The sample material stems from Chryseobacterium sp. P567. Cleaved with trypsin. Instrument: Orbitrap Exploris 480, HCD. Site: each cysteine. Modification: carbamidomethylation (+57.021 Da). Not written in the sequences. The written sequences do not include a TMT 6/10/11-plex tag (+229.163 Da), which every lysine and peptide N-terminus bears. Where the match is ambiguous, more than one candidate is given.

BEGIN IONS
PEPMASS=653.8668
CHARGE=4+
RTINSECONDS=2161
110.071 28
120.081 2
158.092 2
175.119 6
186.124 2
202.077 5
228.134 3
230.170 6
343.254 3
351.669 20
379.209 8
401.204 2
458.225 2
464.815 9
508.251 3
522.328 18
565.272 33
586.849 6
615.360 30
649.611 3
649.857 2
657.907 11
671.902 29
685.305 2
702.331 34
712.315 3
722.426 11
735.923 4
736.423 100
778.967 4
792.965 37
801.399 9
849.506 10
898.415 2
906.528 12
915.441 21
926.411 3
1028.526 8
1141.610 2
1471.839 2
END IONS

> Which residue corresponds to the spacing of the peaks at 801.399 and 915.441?
The observed gap, 114.042, agrees with the residue mass of asparagine (N), 114.043.

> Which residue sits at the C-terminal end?
It is arginine (R).

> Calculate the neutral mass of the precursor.
2611.438 Da, calculated as (m/z − 1.00728) × 4.

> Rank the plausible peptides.
  LLKDDEGLEIINVHGEGFR, probability 99%

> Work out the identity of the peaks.
175.12: y1 | 379.21: y3 | 508.25: y4 | 565.27: y5 | 702.33: y6 | 351.67: y6 2+ | 801.40: y7 | 401.20: y7 2+ | 915.44: y8 | 458.23: y8 2+ | 1028.53: y9 | 1141.61: y10 | 343.25: b1 | 464.82: b4 2+ | 522.33: b5 2+ | 586.85: b6 2+ | 615.36: b7 2+ | 671.90: b8 2+ | 1471.84: b9 | 736.42: b9 2+ | 792.97: b10 2+ | 849.51: b11 2+ | 906.53: b12 2+ | 158.09: y1-NH3 | 685.31: y6-NH3 | 898.42: y8-NH3 | 649.61: prec-NH3 4+ | 228.13: int. IN | 110.07: Imm-H | 120.08: Imm-F | 230.17: intact tag | 649.86: prec-NH3 4+ isotope

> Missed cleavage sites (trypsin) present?
Total missed: 1 (after K3).

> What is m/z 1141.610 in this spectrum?
The peak at m/z 1141.610 belongs to y10, i.e. the last 10 residues (IINVHGEGFR), charge 1+.